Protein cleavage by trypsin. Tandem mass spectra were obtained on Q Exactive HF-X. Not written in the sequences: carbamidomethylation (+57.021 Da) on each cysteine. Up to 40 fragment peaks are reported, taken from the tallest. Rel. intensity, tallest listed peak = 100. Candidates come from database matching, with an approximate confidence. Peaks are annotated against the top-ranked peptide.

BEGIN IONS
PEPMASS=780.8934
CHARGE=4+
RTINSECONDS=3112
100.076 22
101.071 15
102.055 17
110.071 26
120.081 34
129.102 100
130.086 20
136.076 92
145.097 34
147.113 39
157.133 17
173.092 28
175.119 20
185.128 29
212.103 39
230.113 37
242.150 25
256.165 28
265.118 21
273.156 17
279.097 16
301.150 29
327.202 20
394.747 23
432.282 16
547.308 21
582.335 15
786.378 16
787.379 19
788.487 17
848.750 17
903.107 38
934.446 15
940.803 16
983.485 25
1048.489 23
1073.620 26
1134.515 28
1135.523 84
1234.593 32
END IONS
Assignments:
  101.071 imm Q
  102.055 imm E
  110.071 imm H
  129.102 y1-H2O
  130.086 y1-NH3
  136.076 imm Y
  145.097 a2
  147.113 y1
  173.092 b2
  212.103 b3-H2O
  230.113 b3
  242.150 internal GAL
  273.156 a4
  279.097 internal YD
  301.150 b4
  394.747 y7²⁺
  432.282 y4
  547.308 y5
  788.487 y7
  848.750 y21³⁺
  903.107 y22³⁺
  940.803 y23³⁺
  983.485 y25³⁺
  1073.620 y10
Interpretation: ATGALYDYVNKYHQEYMGLDLKDATLK
Confidence in the match: 0.90
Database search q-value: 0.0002
Observed mass: 3119.544 Da
Residues whose order the peaks leave open: A1-T2, D7-M17, G18-D20, L21-K22, A24-L26
Probable co-eluting peptide: LAAAVSNFGYDLYR (2+), giving y1 175.119, b2 185.128, b3 256.165, b4 327.202, y6 786.378, y9 1134.515